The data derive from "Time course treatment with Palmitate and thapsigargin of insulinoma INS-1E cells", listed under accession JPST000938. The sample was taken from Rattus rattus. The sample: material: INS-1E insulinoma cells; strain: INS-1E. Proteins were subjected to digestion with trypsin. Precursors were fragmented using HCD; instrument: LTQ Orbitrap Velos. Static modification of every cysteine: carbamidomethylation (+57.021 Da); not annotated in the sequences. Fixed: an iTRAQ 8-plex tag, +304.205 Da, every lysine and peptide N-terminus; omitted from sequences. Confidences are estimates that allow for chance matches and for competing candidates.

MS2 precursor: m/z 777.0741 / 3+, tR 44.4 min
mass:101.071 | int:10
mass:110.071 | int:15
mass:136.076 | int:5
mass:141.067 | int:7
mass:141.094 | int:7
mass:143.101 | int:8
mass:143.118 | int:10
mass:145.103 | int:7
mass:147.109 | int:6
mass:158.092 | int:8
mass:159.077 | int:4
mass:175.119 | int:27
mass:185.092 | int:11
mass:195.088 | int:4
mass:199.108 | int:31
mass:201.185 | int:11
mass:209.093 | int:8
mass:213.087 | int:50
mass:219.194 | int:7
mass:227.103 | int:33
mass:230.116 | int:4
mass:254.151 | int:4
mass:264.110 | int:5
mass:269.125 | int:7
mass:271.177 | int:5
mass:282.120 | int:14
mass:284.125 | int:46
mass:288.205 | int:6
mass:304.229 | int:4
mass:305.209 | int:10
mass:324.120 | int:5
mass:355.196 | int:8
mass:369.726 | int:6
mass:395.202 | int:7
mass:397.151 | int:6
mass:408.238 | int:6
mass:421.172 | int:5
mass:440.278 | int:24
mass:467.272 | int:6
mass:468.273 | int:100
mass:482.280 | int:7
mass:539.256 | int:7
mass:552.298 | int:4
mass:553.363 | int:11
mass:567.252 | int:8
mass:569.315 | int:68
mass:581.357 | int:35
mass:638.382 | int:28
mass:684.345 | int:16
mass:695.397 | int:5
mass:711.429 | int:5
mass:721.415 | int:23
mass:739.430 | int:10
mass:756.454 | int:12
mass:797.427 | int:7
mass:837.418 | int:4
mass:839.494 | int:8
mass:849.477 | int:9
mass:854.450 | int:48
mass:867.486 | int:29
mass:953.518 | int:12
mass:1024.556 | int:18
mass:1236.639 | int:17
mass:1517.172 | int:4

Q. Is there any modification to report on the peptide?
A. None.

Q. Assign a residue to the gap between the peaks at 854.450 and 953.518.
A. gap=99.068; residue=valine (V); residue mass=99.068

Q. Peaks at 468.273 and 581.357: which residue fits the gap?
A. gap=113.084; residue=leucine or isoleucine (L/I); residue mass=113.084

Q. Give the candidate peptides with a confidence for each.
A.
* YLGTQPEPDAVGLDSGHIR (99%)

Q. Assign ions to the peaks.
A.
imm. Q	101.071
imm. H	110.071
imm. Y	136.076
int GT-H2O	141.067
y_1-NH3	158.092
int GT	159.077
y_1	175.119
int PD-CO	185.092
int GH	195.088
int PE-CO	199.108
int PE-H2O	209.093
int PD	213.087
int PE	227.103
int TQ	230.116
int SGH-H2O	264.110
y_2-NH3	271.177
int SGH	282.120
int PDA	284.125
y_2	288.205
whole tag	305.209
int SGHI	395.202
int DSGH	397.151
y_3-NH3	408.238
a_1	440.278
b_1	468.273
y_4	482.280
a_2	553.363
y_5	569.315
b_2	581.357
b_3	638.382
y_6	684.345
a_4	711.429
b_4-H2O	721.415
b_4	739.430
y_7	797.427
y_8-NH3	837.418
a_5	839.494
b_5-H2O	849.477
y_8	854.450
b_5	867.486
y_9	953.518
y_10	1024.556
y_12	1236.639

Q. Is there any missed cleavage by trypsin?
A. Zero.

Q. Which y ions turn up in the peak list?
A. y1, y2, y4, y5, y6, y7, y8, y9, y10 and y12.

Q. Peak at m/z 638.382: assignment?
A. It is b_3 at m/z 638.382: the first 3 residues (YLG), charge 1+.